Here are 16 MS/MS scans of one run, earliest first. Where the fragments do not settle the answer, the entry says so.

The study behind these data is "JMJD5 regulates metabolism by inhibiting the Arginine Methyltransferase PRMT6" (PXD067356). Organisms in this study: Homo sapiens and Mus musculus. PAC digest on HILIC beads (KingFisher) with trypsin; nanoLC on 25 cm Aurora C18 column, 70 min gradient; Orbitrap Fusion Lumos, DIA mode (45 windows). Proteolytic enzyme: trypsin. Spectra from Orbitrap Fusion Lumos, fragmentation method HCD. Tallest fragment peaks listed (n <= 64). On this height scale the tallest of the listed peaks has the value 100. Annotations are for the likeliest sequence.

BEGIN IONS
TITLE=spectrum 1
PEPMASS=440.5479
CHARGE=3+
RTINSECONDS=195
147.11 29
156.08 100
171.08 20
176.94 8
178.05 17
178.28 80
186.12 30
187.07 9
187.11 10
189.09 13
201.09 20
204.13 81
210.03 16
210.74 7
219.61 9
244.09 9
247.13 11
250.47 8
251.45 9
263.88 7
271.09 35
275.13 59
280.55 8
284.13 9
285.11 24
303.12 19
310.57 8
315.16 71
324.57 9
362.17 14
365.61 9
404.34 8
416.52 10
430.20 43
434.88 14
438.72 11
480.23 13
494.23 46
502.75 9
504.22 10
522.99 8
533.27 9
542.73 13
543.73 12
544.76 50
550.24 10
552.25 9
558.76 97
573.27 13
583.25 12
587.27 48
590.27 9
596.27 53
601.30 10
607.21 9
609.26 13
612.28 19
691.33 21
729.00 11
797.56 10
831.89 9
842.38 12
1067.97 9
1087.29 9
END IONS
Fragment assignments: y1 = 147.11, y2-H2O = 186.12, y2-NH3 = 187.11, y2 = 204.13, b5²⁺ = 315.16, b7²⁺ = 430.20, b8²⁺ = 494.23, b9-NH3²⁺ = 550.24, b9²⁺ = 558.76, y10-H2O²⁺ = 573.27, b10²⁺ = 587.27, y5 = 590.27, b5-NH3 = 612.28, y6 = 691.33, b7-NH3 = 842.38
Interpretation: RNRSDTEQEGK
Estimated confidence: 0.90
Order not fixed by the main ion series: R1-D5

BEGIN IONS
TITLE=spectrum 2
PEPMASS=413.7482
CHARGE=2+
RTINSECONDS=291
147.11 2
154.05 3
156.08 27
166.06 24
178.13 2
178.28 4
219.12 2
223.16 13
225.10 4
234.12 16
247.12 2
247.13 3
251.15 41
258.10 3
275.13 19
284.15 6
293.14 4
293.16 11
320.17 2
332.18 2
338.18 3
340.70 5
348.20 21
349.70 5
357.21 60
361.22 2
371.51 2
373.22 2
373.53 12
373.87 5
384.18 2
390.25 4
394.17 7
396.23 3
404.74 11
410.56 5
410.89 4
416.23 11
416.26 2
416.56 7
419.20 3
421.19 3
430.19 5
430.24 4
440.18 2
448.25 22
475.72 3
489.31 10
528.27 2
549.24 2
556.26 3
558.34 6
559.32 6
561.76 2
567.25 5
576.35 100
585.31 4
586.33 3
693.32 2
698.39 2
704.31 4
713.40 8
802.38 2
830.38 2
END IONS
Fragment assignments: y1 = 147.11, a2 = 223.16, internal HS = 225.10, b2 = 251.15, b3-H2O = 320.17, b6-NH3²⁺ = 332.18, b3 = 338.18, b6²⁺ = 340.70, y6-H2O²⁺ = 348.20, y6²⁺ = 357.21, y3-NH3 = 373.22, y3 = 390.25, precursor-H2O²⁺ = 404.74, internal SVSR = 430.24, y4 = 489.31, y5-H2O = 558.34, y5-NH3 = 559.32, y5 = 576.35, y6 = 713.40
Interpretation: IHSVSRK
Estimated confidence: 0.75

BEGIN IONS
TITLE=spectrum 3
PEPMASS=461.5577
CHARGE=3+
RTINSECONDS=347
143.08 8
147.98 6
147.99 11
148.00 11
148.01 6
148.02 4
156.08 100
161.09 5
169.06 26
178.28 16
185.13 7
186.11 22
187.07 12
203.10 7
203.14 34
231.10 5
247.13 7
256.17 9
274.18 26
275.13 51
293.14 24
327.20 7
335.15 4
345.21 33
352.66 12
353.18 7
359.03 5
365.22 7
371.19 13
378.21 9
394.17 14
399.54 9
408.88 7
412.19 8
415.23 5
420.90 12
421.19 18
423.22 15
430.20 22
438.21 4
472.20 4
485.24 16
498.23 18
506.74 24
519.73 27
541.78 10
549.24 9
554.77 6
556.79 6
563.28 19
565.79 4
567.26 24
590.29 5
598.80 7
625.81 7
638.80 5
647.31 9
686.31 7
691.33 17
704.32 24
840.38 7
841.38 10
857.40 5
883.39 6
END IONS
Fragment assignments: no ion series assigned
Interpretation: no reliable match

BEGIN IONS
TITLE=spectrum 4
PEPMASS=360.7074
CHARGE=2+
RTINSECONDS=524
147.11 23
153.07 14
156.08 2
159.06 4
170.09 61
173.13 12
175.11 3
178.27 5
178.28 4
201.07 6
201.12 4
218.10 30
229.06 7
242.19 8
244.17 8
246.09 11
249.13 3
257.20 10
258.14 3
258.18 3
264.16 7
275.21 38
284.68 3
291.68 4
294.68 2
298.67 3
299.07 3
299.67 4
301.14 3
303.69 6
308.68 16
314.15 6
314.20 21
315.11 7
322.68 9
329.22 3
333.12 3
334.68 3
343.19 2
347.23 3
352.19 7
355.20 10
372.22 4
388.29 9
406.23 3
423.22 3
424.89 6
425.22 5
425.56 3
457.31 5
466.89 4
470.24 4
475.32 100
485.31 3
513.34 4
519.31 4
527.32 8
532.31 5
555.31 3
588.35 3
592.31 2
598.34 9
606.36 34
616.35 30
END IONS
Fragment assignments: no ion series assigned
Interpretation: unidentified

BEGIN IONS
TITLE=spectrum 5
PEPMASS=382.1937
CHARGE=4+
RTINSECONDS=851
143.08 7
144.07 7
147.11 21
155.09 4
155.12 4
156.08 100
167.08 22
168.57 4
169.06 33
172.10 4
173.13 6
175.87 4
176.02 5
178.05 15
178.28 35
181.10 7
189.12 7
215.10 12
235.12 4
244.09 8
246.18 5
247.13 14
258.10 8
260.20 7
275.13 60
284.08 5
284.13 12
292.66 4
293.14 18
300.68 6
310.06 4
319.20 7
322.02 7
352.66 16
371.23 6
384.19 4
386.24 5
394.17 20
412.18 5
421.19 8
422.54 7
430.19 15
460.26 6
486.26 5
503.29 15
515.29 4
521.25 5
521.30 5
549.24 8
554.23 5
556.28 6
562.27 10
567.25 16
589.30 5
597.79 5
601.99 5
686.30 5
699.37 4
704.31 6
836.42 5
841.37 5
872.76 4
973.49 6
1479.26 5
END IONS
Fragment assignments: no ion series assigned
Interpretation: no peptide assigned

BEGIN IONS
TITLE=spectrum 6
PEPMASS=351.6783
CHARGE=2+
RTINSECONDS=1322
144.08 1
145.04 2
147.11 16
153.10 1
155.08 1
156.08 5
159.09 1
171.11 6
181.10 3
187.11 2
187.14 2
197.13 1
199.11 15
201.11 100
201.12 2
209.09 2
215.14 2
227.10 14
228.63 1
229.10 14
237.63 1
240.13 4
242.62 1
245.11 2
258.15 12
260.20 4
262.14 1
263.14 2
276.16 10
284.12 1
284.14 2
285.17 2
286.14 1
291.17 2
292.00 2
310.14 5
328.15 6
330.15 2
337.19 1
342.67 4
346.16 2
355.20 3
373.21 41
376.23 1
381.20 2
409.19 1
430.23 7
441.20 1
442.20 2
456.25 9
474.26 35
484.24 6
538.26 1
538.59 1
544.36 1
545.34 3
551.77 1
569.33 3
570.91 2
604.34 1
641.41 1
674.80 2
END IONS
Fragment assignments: no ion series assigned
Interpretation: unassigned

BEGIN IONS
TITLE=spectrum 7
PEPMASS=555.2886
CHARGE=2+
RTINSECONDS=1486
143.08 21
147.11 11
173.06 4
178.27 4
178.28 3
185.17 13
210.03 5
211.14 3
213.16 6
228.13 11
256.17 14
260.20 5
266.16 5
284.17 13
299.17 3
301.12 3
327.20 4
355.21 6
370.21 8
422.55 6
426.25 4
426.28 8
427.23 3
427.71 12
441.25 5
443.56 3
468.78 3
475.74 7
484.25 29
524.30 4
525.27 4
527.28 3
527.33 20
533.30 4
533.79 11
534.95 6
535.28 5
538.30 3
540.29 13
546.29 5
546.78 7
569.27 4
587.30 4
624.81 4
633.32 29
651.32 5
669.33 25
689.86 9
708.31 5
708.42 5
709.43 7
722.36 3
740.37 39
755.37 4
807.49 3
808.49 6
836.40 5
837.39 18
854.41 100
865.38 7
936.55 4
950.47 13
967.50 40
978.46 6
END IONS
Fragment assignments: no ion series assigned
Interpretation: unassigned

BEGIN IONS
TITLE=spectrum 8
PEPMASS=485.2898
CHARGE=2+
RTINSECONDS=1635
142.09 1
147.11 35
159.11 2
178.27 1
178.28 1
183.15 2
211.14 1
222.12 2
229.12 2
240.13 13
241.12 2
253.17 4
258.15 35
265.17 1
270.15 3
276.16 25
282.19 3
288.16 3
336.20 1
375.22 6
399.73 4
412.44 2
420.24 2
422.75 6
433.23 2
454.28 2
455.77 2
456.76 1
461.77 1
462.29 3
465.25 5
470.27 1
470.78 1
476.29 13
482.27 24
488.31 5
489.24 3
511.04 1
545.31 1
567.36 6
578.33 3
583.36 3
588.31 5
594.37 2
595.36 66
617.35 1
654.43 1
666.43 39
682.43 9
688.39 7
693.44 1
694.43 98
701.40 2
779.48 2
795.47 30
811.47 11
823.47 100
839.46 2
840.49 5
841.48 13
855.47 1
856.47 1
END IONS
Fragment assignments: no ion series assigned
Interpretation: unassigned

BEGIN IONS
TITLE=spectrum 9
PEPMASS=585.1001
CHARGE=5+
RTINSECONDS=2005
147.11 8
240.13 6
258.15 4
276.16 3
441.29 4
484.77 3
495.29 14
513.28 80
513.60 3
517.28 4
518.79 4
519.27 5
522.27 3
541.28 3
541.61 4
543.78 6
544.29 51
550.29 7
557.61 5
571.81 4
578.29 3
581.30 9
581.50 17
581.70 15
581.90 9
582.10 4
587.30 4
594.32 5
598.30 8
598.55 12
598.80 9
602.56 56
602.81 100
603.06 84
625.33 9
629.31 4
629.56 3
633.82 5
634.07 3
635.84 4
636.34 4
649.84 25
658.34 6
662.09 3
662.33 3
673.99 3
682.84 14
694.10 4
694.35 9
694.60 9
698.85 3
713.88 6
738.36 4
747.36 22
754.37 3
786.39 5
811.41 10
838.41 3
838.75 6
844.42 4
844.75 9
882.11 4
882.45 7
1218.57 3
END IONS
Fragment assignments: no ion series assigned
Interpretation: no confident match

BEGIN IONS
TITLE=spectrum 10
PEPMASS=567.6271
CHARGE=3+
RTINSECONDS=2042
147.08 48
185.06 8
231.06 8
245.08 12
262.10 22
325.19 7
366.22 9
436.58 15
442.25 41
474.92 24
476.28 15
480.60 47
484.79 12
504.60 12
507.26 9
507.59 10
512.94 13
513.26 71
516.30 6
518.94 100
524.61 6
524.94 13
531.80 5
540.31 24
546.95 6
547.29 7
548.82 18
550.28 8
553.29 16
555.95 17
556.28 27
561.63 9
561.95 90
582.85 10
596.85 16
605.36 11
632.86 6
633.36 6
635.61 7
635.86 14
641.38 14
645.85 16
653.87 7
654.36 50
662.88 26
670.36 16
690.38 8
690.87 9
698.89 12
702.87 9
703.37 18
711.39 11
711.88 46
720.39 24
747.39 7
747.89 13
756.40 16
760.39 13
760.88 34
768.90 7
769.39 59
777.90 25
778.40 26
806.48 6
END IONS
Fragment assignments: no ion series assigned
Interpretation: no peptide assigned

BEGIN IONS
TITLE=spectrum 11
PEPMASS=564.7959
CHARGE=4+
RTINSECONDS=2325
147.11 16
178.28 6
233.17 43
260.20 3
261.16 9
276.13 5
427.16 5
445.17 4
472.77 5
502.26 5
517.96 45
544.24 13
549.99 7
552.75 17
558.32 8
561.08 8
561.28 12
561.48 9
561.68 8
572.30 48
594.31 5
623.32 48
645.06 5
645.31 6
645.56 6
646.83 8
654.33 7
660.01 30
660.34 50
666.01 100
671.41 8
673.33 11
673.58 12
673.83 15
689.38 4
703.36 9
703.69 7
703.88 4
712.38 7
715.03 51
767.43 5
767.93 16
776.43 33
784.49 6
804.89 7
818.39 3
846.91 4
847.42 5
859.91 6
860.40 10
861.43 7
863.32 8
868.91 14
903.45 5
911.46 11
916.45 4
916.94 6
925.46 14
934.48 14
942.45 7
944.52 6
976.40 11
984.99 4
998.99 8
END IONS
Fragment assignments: y1 = 147.11, a2 = 233.17, y2 = 260.20, b2 = 261.16, internal FQ = 276.13, internal QSND = 445.17, y12³⁺ = 517.96, y14³⁺ = 594.31, y15³⁺ = 623.32, y16³⁺ = 666.01, y17³⁺ = 715.03, y12-H2O²⁺ = 767.43, y12²⁺ = 776.43, y15²⁺ = 934.48, b16²⁺ = 998.99
Interpretation: LFQSNDPTLRRMC(+57.02)YLTIK
Estimated confidence: 0.55

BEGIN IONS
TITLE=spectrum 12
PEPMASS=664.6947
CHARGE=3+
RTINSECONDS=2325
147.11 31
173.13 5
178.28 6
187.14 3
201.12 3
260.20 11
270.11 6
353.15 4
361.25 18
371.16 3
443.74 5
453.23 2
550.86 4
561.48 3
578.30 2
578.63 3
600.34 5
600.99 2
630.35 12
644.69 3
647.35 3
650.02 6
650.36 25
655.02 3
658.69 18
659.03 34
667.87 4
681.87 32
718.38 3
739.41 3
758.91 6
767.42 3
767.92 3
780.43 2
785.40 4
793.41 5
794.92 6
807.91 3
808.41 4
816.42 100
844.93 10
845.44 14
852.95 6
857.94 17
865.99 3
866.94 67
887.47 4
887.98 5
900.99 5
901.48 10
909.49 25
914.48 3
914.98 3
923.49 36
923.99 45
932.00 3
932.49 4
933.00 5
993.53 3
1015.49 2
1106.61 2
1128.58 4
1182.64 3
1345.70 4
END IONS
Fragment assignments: no ion series assigned
Interpretation: no peptide assigned

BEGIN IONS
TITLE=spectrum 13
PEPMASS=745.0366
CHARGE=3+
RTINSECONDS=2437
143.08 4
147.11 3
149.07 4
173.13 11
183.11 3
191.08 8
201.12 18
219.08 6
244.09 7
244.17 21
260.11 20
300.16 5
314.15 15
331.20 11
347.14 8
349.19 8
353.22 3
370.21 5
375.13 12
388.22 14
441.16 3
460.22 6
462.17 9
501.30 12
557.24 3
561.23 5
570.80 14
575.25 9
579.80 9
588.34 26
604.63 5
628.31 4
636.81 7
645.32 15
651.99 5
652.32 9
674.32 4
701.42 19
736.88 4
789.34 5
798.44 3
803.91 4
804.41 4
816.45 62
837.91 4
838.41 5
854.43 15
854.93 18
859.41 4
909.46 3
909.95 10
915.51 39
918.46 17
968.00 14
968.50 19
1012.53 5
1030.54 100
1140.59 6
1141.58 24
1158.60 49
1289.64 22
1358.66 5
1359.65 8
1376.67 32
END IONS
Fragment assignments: no ion series assigned
Interpretation: not identified
Part of the spectrum fits: ISMQDVDLSLGSPK, charge 2, m/z 745.38; its peaks: y1 = 147.11, b2 = 201.12, y2 = 244.17, y3 = 331.20, y4 = 388.22, b4 = 460.22, y5 = 501.30, b5 = 575.25, y6 = 588.34, b6 = 674.32, y7 = 701.42, b7 = 789.34, y8 = 816.45, y9 = 915.51, y10 = 1030.54, y11 = 1158.60, y12 = 1289.64, y13 = 1376.67

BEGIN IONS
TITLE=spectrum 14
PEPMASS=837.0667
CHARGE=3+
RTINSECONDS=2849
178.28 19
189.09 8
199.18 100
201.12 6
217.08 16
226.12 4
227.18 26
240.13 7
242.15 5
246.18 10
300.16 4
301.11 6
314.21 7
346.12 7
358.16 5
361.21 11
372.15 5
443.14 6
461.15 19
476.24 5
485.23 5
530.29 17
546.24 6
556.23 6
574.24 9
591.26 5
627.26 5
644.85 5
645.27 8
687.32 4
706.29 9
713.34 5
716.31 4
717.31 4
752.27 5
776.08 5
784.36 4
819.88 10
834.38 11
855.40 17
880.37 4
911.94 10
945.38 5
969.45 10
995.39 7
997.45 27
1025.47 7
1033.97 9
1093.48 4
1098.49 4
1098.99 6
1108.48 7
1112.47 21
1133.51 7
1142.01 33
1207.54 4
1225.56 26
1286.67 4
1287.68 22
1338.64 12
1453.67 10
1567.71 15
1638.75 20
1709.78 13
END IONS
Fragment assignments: no ion series assigned
Interpretation: not identified

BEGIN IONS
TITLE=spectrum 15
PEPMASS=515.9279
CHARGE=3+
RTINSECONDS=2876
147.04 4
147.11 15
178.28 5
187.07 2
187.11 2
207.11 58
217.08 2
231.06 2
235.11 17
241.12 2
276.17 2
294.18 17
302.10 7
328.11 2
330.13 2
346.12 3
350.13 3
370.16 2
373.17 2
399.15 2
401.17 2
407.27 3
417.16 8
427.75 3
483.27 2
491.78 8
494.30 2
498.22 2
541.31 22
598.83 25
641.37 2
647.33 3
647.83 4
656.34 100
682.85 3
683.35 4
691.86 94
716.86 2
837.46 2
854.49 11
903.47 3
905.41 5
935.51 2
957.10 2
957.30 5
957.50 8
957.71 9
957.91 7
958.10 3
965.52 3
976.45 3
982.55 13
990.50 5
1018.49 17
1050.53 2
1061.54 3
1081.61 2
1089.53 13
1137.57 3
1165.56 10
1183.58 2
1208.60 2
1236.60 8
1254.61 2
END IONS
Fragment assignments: no ion series assigned
Interpretation: none found

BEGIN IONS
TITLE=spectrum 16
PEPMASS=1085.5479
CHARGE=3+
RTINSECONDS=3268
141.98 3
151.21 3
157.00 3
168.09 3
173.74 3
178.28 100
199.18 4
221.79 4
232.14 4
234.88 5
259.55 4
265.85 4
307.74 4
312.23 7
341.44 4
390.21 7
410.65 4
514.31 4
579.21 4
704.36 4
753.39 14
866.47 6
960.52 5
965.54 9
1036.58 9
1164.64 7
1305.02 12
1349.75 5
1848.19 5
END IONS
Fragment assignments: no ion series assigned
Interpretation: no confident match